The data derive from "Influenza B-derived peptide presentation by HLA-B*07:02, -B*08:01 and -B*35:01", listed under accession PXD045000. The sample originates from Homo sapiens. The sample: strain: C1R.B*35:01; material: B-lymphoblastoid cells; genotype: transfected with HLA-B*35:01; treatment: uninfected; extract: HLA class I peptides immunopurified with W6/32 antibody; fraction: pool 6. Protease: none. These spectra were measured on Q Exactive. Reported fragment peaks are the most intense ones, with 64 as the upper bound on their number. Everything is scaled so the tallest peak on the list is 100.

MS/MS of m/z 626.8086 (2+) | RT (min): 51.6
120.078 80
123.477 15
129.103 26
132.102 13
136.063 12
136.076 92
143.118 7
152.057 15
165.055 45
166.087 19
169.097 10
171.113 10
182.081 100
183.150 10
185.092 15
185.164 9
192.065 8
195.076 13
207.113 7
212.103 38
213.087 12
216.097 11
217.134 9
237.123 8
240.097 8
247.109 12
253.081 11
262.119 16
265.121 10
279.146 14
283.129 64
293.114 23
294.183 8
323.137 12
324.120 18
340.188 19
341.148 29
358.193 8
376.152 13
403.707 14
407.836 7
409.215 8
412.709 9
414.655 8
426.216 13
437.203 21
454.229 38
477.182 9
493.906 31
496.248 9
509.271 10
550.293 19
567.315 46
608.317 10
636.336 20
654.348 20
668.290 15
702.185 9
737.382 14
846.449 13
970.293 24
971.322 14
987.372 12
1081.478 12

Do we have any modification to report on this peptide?
No, none to report.

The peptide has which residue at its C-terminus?
Residue: tyrosine (Y).

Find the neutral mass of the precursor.
A neutral mass of 1251.603 Da follows from (m/z − 1.00728) × 2.

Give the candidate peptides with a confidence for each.
NPELLSTSQTY
Reliability: 0.99

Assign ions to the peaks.
ion	m/z
y1	182.081
Y immonium	136.076
y2	283.129
b5	567.315
b4	454.229
b2	212.103
b3	341.148
b4-17	437.203
b6-18	636.336
b6	654.348
b5-17	550.293
internal PEL	340.188
b3-17	324.120
y6-18	668.290
b7-18	737.382
b2-17	195.076
b3-18	323.137
internal SQ	216.097
y2-18	265.121

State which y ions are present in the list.
y1 and y2.

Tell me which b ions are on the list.
b2, b3, b4, b5 and b6.